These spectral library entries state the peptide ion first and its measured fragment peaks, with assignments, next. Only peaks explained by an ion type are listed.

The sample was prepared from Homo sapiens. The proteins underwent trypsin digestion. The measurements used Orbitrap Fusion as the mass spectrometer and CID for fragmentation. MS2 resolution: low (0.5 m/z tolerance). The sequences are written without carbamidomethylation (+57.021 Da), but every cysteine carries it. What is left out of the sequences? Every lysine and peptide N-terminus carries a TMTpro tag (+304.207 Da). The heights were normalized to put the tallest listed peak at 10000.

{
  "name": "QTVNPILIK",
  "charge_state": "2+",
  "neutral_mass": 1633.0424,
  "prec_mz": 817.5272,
  "peaks": [[433.3, 2035, "b1"], [451.3, 8120, "y1"], [564.4, 3975, "y2"], [633.4, 3601, "b3"], [677.4, 4065, "y3"], [747.4, 10000, "b4"], [748.5, 2903, "b4 iso1"], [808.4, 4958, "p-H2O²⁺"], [869.6, 2443, "y5-H2O"], [887.6, 8413, "y5"], [888.5, 2739, "y5 iso1"], [957.6, 4065, "b6"], [1001.7, 5894, "y6"], [1070.7, 5913, "b7"], [1071.7, 2323, "b7 iso1"], [1183.7, 7563, "b8"], [1184.7, 2637, "b8 iso1"], [1201.8, 2240, "y8"]]
}
Match confidence: confident

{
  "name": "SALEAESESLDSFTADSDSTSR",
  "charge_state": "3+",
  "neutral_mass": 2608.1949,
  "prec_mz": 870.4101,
  "peaks": [[450.2, 1398, "y4"], [565.3, 1767, "y5"], [652.3, 5554, "y6"], [705.4, 1322, "b4"], [719.0, 1094, "b11²⁺"], [749.3, 1282, "y7-H2O"], [753.6, 1722, "b12-H2O²⁺"], [762.4, 3101, "b12²⁺"], [767.4, 5198, "y7"], [768.4, 1893, "y7 iso1"], [827.1, 10000, "b13-H2O²⁺"], [838.4, 3877, "y8"], [839.4, 1792, "y8 iso1"], [853.1, 1648, "y16²⁺"], [886.4, 1323, "b14²⁺"], [905.5, 2616, "b6"], [913.2, 9330, "b15-H2O²⁺"], [939.5, 4948, "y9"], [940.4, 2083, "y9 iso1"], [1023.2, 3305, "b17²⁺"], [1086.5, 1471, "y10"], [1121.6, 1954, "b8"], [1124.2, 2109, "b19²⁺"], [1173.5, 1210, "y11"], [1174.6, 1589, "b20²⁺"], [1288.6, 1465, "y12"]]
}
Match confidence: confident

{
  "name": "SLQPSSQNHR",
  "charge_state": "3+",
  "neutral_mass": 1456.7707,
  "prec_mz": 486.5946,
  "peaks": [[317.3, 1108, "b3²⁺"], [392.3, 1438, "b1"], [404.5, 1091, "y7-H2O²⁺"], [413.4, 10000, "y7²⁺"], [426.3, 534, "y3"], [477.3, 933, "y8²⁺"], [480.9, 7178, "p-H2O³⁺"], [505.4, 3726, "b2"], [506.3, 721, "b2 iso1"], [554.2, 564, "y4"], [633.4, 5850, "b3"], [634.5, 1599, "b3 iso1"], [641.4, 1227, "y5"], [728.4, 584, "y6"], [808.5, 370, "y7-NH3"], [825.5, 4792, "y7"], [826.5, 2302, "y7 iso1"]]
}
Match confidence: confident